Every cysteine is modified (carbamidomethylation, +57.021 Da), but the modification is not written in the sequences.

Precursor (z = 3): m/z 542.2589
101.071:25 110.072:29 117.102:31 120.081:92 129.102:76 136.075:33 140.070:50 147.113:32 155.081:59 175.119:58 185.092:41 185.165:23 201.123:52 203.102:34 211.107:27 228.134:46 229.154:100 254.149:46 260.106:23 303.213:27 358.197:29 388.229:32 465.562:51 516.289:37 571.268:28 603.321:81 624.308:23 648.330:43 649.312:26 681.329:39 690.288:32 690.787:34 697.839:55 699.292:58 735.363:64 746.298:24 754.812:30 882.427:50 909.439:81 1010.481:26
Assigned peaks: y1 (175.12), y2 (303.21), y5 (648.33), y6 (735.36), y7 (882.43), y8 (1010.48), y9^2 (571.27), y11^2 (649.31), y12^2 (697.84), y12^3 (465.56), a2 (203.10), internal-PGV (254.15), imm. Q (101.07), imm. F (120.08)
Best match: ETPGVMQFSSEEKR (prob. 0.99)
PTMs: none; Elemental formula: C68H109N19O25S; Calculated mass: 1623.7563 Da; Bonds covered: 9 of 13; Protein: 2-oxoglutarate dehydrogenase-like, mitochondrial (OGDHL, Q9ULD0); Location: 226-239; Protein's organism: Homo sapiens; Cleavage: one end was not made by the enzyme; Residues the ladder does not order: E1-T2, G4-V5, S10-E12

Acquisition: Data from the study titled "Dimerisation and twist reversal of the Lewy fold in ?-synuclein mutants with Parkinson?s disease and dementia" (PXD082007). Sampled organism(s): Homo sapiens. Experimental condition: material: brain; extract: sarkosyl-insoluble fraction; clinical group: Parkinson's disease; method: label-free LC-MS/MS, Q Exactive Plus. Cleaved with trypsin. Fragmentation method: HCD.